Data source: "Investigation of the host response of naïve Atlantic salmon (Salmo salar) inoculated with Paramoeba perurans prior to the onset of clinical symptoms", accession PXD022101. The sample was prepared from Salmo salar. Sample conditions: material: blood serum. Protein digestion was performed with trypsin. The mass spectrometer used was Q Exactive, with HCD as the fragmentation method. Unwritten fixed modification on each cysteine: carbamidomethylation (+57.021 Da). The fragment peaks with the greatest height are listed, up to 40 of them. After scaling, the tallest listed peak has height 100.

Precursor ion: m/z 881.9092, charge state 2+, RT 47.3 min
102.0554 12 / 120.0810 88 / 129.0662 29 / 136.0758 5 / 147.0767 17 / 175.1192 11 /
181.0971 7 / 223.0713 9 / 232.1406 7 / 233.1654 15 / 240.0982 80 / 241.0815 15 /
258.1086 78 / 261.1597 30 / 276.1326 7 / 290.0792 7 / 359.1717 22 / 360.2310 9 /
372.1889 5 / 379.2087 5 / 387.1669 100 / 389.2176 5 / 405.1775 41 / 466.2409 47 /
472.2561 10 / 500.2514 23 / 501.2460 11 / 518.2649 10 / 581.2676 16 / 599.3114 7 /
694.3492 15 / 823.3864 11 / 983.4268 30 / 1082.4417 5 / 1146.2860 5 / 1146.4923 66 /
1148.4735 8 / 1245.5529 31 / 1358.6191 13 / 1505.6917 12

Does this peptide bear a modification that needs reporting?
Negative.

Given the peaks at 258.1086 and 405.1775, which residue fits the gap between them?
Spacing 147.0689 -> phenylalanine (F), residue mass 147.0684.

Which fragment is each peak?
102.0554 a1, 120.0810 immonium F, 136.0758 immonium Y, 175.1192 y1, 232.1406 y2, 233.1654 int. FL-CO, 240.0982 b2-H2O, 241.0815 b2-NH3, 258.1086 b2, 261.1597 int. FL, 276.1326 int. QF, 290.0792 int. CE, 360.2310 int. FLV, 379.2087 y3, 387.1669 b3-H2O, 389.2176 int. QFL, 405.1775 b3, 466.2409 y4, 500.2514 b4-H2O, 518.2649 b4, 581.2676 y5, 599.3114 b5-H2O, 694.3492 y6, 823.3864 y7, 983.4268 y8, 1146.4923 y9, 1245.5529 y10

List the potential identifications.
EQFLVYCEIDSFGR - confident

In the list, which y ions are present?
y1, y2, y3, y4, y5, y6, y7, y8, y9 and y10.

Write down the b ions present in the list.
b2, b3 and b4.

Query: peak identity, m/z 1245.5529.
That peak, m/z 1245.5529, is y10: the last 10 residues (VYCEIDSFGR), charge 1+.